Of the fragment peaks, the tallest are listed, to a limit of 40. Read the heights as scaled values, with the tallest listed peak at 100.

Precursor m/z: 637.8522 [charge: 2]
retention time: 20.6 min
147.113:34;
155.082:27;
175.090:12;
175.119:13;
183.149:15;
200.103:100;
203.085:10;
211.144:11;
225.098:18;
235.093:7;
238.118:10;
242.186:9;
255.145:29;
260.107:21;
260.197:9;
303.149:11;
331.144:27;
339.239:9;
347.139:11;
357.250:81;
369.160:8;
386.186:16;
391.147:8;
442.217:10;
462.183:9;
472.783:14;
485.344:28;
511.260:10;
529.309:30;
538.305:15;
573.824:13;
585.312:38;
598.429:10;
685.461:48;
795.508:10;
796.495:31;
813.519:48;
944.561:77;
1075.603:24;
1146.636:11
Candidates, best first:
#1 GAAMMQSLKPIK [0.99]
Mods: none; Calculated mass: 1273.6886 Da; Mass error: +0.9 ppm; Matched intensity: 76%; Cleavages seen: 10 of 11; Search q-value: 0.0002; Measured neutral mass: 1273.690 Da
Assigned peaks: y(1) 147.113; int(AM-CO) 175.090; int(PI-CO) 183.149; b(3) 200.103; int(AM) 203.085; int(PI) 211.144; y(2)-H2O 242.186; int(MQ) 260.107; y(2) 260.197; a(4) 303.149; b(4) 331.144; y(3)-H2O 339.239; int(MQS) 347.139; y(3) 357.250; int(MMQ) 391.147; b(5) 462.183; y(8)²⁺ 472.783; y(4) 485.344; y(9)²⁺ 538.305; y(10)²⁺ 573.824; y(5) 598.429; y(6) 685.461; y(7)-H2O 795.508; y(7)-NH3 796.495; y(7) 813.519; y(8) 944.561; y(9) 1075.603; y(10) 1146.636

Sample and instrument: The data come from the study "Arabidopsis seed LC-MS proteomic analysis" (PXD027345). The sample originates from Arabidopsis thaliana. Freeze-dried seeds extracted in Tris/sucrose/KCl/MgCl2 buffer with cycloheximide and chloramphenicol; chloroform/methanol precipitation; tryptic digest; Oasis HLB SPE cleanup; nanoAcquity 2-D UPLC coupled to Q Exactive HF. Recorded for this sample: strain: Columbia-0; material: germinating seeds; genotype: wild type; extract: total protein, chloroform/methanol precipitation, tryptic digest. The protease here was trypsin. Mass spectrometer: Q Exactive HF. Fragmentation method: HCD.